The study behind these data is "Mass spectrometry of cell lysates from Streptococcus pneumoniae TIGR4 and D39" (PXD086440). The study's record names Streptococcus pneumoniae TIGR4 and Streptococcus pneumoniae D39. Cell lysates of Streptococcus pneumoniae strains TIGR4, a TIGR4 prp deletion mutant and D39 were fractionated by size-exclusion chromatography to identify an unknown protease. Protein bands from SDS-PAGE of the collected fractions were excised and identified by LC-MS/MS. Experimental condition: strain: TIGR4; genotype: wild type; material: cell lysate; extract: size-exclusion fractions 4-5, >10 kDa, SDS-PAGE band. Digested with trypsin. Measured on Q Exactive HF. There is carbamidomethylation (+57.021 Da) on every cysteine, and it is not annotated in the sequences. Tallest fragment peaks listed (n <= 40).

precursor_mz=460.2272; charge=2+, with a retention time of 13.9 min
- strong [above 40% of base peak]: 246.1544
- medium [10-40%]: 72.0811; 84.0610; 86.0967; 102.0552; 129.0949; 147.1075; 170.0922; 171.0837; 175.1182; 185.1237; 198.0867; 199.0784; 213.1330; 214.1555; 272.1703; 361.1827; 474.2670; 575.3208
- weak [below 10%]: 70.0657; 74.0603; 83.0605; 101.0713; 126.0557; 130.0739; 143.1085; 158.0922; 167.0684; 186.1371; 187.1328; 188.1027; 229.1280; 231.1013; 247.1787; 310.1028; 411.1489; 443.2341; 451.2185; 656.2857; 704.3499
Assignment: QSETLDAR
Assignment confidence: 99%
Mass error: -0.9 ppm
Bonds covered: 6 of 7
Neutral mass: 918.440 Da
What each peak is:
- y2, 246.1544
- y3, 361.1827
- Imm-E, 102.0552
- y1, 175.1182
- Imm-L/I, 86.0967
- b2-H2O, 198.0867
- y4, 474.2670
- y5, 575.3208
- precursor-H2O²⁺, 451.2185
- a1, 101.0713
- y1-NH3, 158.0922
- y2-NH3, 229.1280
- b6-H2O, 656.2857
- a2, 188.1027
- Imm-T, 74.0603
- y6, 704.3499